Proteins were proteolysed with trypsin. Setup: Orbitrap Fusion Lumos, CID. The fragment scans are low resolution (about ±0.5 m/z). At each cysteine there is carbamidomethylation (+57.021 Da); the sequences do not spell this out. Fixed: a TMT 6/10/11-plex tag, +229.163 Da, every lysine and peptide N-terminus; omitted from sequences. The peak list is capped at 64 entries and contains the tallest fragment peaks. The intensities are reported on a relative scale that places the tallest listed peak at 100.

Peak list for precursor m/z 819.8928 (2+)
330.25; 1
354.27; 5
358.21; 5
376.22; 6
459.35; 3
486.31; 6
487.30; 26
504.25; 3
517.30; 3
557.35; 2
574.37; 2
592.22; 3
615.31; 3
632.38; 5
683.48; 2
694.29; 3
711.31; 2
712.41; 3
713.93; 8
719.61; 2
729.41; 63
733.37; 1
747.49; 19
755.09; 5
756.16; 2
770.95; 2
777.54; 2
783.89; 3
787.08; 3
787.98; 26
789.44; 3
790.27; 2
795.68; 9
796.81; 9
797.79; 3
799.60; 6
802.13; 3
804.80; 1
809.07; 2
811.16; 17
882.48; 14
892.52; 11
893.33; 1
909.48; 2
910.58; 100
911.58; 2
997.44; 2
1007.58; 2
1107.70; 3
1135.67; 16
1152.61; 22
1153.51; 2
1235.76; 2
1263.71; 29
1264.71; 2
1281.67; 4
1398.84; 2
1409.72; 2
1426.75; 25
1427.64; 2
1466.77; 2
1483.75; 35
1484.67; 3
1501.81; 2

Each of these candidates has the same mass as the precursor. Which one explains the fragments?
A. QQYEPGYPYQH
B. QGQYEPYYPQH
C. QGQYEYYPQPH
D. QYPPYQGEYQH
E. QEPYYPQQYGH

Answer: E
Matched b and y ions: 6 for A, 5 for B, 4 for C, 3 for D and 16 for E.

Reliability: 99%
Fragment annotation: b_5 910.58, y_6 729.41, b_10 1483.75, b_8 1263.71, b_2 or y_4-NH3 487.30, b_9 1426.75, y_9 1152.61, b_4 747.49, precursor-H2O^2 811.16, b_7 1135.67, a_5 882.48, y_7 892.52, y_3 376.22, y_4-H2O 486.31, y_5 632.38, y_10 1281.67, a_2 459.35, y_6-NH3 712.41, y_4 504.25, b_10 M+1 1484.67, y_5-NH3 615.31, a_7 1107.70, a_8 1235.76, a_4 719.61, y_6-H2O 711.31, b_9 M+1 1427.64, b_5 M+1 911.58, y_9 M+1 1153.51, b_10-NH3 1466.77, b_9-NH3 1409.72, b_6 1007.58, y_7 M+1 893.33